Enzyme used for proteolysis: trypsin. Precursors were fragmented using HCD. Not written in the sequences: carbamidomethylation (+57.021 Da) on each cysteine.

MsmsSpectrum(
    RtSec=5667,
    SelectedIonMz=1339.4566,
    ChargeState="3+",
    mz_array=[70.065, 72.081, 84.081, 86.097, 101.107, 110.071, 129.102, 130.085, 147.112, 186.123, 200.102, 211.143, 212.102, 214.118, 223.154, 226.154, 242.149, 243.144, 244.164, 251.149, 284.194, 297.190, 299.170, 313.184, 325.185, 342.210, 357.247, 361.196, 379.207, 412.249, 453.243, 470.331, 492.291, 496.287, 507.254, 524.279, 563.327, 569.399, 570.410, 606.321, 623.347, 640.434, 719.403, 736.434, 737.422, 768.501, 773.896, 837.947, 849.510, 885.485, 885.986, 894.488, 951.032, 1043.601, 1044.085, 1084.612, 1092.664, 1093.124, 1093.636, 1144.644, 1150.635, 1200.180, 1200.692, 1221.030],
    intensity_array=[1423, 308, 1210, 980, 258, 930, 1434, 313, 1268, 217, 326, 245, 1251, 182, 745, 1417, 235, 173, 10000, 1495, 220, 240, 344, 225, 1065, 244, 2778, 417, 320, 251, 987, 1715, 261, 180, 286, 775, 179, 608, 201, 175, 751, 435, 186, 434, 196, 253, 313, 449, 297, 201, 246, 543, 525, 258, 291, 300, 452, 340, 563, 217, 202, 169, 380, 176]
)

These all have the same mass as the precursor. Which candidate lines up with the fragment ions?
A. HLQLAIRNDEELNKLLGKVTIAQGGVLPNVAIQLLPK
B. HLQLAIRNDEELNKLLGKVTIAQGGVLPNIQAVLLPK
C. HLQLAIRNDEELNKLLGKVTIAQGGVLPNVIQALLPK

B, i.e. HLQLAIRNDEELNKLLGKVTIAQGGVLPNIQAVLLPK. Matching b and y ions: 16 for A, 18 for B and 16 for C.

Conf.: 0.99
Ions assigned:
244.164: y2
357.247: y3
470.331: y4
251.149: b2
129.102: y1-18
70.065: Imm-P
226.154: y2-18
147.112: y1
212.102: int(PN)
84.081: Imm-K-17
325.185: int(LPN)
453.243: int(PNIQ)
86.097: Imm-L/I
110.071: Imm-H
524.279: int(PNIQA)
623.347: int(PNIQAV)
223.154: a2
569.399: y5
894.488: b15(2+)
951.032: b16(2+)
1092.664: y10
837.947: b14(2+)
640.434: y6
361.196: b3-18
299.170: int(QAV)
1093.124: b19(2+)
200.102: int(AQ)
379.207: b3
130.085: y1-17
773.896: b13(2+)
72.081: Imm-V
1084.612: b19-17(2+)
492.291: b4
101.107: Imm-K
768.501: y7
885.986: b15-18(2+) 13C
211.143: int(LP)
242.149: int(LQ)
313.184: int(QLA)
284.194: int(LLG)
186.123: int(GK)
885.485: b15-18(2+)
214.118: int(GGV)
563.327: b5
243.144: int(NK)
1200.180: b21(2+)